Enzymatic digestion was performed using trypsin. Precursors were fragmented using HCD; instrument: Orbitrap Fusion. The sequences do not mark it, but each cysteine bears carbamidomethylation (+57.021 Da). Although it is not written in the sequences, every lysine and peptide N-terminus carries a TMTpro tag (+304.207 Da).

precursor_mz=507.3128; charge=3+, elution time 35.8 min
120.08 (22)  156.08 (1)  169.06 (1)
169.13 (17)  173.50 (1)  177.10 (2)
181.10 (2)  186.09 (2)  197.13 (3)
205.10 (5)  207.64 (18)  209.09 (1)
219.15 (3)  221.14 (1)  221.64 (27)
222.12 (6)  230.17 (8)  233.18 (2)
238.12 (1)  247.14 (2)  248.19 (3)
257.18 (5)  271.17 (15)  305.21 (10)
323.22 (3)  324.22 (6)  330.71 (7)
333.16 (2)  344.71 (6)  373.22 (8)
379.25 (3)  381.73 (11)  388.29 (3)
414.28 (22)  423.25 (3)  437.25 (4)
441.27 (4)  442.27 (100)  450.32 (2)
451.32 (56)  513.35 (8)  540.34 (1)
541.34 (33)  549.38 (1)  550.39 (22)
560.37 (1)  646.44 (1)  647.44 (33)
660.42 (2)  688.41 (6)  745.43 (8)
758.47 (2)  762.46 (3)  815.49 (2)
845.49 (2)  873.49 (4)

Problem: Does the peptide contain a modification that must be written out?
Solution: The answer is no.

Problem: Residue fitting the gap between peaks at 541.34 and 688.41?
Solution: A residue mass of 147.07, that of phenylalanine (F), matches the observed gap of 147.07.

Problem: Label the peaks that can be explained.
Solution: {"y1+ +K": 451.32, "y2+ +V": 550.39, "y3+ +P": 647.44, "y3++": 324.22, "b1+ +H": 442.27, "b1++": 221.64, "b2+ +V": 541.34, "b2++": 271.17, "b3+ +F": 688.41, "b3++": 344.71, "b4+ +G": 745.43, "b4++": 373.22, "b5+ +Q": 873.49, "b5++": 437.25, "y4-NH3+": 758.47, "y5-NH3+": 815.49, "a1+": 414.28, "a2+": 513.35, "a3+": 660.42, "a5+": 845.49, "internal PV-CO": 169.13, "internal FG-CO": 177.10, "internal GQ": 186.09, "internal PV": 197.13, "internal FG": 205.10, "internal VF-CO": 219.15, "internal VF": 247.14, "internal FGQ": 333.16, "F immonium": 120.08, "whole tag": 305.21}

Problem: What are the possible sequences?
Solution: HVFGQPVK
ID confidence: 99%
Alternative assignments: none in contention